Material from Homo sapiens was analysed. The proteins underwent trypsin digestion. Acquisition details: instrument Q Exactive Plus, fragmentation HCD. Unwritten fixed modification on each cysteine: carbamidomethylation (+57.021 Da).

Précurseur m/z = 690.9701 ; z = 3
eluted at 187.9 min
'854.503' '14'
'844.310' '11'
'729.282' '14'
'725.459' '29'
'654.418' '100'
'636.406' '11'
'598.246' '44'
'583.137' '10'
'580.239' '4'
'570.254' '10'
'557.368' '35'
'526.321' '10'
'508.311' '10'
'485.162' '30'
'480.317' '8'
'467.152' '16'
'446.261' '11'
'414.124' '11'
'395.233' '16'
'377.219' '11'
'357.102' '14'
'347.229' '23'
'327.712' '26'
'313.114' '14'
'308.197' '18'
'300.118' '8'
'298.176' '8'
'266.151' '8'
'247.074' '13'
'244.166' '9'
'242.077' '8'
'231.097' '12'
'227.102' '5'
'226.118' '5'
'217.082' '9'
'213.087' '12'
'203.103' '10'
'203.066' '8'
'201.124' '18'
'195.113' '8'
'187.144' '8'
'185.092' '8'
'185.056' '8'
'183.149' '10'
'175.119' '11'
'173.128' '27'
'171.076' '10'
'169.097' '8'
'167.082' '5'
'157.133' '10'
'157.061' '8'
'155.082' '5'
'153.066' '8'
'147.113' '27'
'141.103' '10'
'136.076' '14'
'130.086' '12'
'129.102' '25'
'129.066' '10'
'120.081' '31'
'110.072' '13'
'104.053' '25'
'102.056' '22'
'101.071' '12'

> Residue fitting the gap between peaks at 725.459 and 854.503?
The spacing of 129.044 matches glutamate (E), whose residue mass is 129.043.

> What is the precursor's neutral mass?
M = (m/z − 1.00728) × 3 = 2069.888 Da.

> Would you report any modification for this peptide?
Yes. The peptide carries the following: phosphorylation on S3.

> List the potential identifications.
AGS[+79.9663]DGDIMDSSTEAPPISIK 98%

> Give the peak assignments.
| m/z | ion |
|---|---|
| 101.071 | a2 |
| 102.056 | imm E |
| 104.053 | imm M |
| 129.066 | b2 |
| 129.102 | y1-H2O |
| 130.086 | y1-NH3 |
| 141.103 | internal AP-CO |
| 147.113 | y1 |
| 169.097 | internal AP |
| 173.128 | internal IS-CO |
| 185.056 | internal DS-H2O |
| 195.113 | internal PP |
| 201.124 | internal IS |
| 203.066 | internal DS |
| 203.103 | internal TE-CO |
| 213.087 | internal TE-H2O |
| 231.097 | internal TE |
| 247.074 | internal MD |
| 266.151 | internal APP |
| 298.176 | internal PIS |
| 308.197 | internal PPI |
| 313.114 | b4-H3PO4 |
| 327.712 | y6 2+ |
| 347.229 | y3 |
| 395.233 | internal PPIS |
| 485.162 | b6-H3PO4 |
| 508.311 | internal PPISI |
| 557.368 | y5 |
| 583.137 | b6 |
| 598.246 | b7-H3PO4 |
| 636.406 | y6-H2O |
| 654.418 | y6 |
| 725.459 | y7 |
| 729.282 | b8-H3PO4 |
| 844.310 | b9-H3PO4 |
| 854.503 | y8 |

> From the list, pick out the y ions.
y1, y3, y5, y6, y7 and y8.

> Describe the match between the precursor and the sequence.
Theoretical m/z 690.9694; mass error +1.0 ppm.

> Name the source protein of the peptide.
Capping protein, Arp2/3 and myosin-I linker protein 2 (CARMIL2, Q6F5E8), residues 1244 to 1263.

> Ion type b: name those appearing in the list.
b2 and b6.